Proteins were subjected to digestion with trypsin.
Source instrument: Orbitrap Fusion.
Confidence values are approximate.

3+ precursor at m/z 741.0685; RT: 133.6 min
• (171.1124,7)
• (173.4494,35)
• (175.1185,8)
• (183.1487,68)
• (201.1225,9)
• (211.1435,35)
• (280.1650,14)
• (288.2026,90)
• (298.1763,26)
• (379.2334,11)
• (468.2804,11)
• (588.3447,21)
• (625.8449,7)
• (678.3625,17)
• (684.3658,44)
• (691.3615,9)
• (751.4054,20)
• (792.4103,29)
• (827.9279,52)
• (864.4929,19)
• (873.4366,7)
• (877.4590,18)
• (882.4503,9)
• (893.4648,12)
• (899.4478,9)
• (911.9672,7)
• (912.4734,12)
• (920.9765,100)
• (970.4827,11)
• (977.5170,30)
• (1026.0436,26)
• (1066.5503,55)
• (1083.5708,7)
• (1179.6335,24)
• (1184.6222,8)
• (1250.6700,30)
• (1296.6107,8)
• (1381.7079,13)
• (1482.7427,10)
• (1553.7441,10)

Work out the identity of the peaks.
{"y1": 175.1185, "y2": 288.2026, "y5": 588.3447, "y6": 751.4054, "y7": 864.4929, "y9": 1066.5503, "y10": 1179.6335, "y11": 1250.6700, "y11²⁺": 625.8449, "y12": 1381.7079, "y12²⁺": 691.3615, "y14²⁺": 792.4103, "y15²⁺": 827.9279, "y16²⁺": 877.4590, "y17²⁺": 920.9765, "y18²⁺": 977.5170, "y19²⁺": 1026.0436, "y19³⁺": 684.3658, "b2": 171.1124, "b5": 468.2804, "y17-H2O²⁺": 911.9672, "int IP-CO": 183.1487, "int LS": 201.1225, "int IP": 211.1435, "int PLS-H2O": 280.1650, "int PLS": 298.1763, "y17-H2O²⁺ M+1": 912.4734}

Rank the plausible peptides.
GIPLSVATTMAISDLYGKDIR (confidence 0.99)